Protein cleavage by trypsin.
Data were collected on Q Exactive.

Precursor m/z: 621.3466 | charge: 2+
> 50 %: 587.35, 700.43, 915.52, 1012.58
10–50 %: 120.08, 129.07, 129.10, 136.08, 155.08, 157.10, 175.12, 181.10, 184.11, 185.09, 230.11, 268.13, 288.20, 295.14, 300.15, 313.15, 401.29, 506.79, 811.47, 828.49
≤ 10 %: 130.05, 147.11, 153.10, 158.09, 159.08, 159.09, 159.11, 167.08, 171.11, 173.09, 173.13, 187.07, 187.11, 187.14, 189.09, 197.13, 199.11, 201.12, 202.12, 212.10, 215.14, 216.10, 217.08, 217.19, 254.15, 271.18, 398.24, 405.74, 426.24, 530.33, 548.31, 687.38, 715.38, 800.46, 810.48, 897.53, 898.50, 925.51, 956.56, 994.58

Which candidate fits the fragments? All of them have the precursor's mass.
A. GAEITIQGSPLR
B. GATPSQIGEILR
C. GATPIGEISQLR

Best fit: B

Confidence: 99%
Interpreted peaks:
y5: 587.35
y9: 1012.58
y8: 915.52
y6: 700.43
y7: 828.49
y1: 175.12
int. PSQ: 313.15
int. PS: 185.09
int. PSQ-H2O: 295.14
int. PS-CO: 157.10
y3: 401.29
int. AT-H2O: 155.08
b3: 230.11
y7-NH3: 811.47
b2: 129.07
int. TP-H2O: 181.10
y2: 288.20
int. IGE: 300.15
y9 2+: 506.79
int. SQ: 216.10
int. GE: 187.07
int. TP: 199.11
int. PSQI: 426.24
int. IG: 171.11
int. AT: 173.09
y4: 530.33
y8-NH3: 898.50
int. GE-CO: 159.08
y2-NH3: 271.18
b3-H2O: 212.10
y7-H2O: 810.48
y7-H2O 2+: 405.74
a3: 202.12
y10-H2O 2+: 548.31
int. PS-H2O: 167.08
y1-NH3: 158.09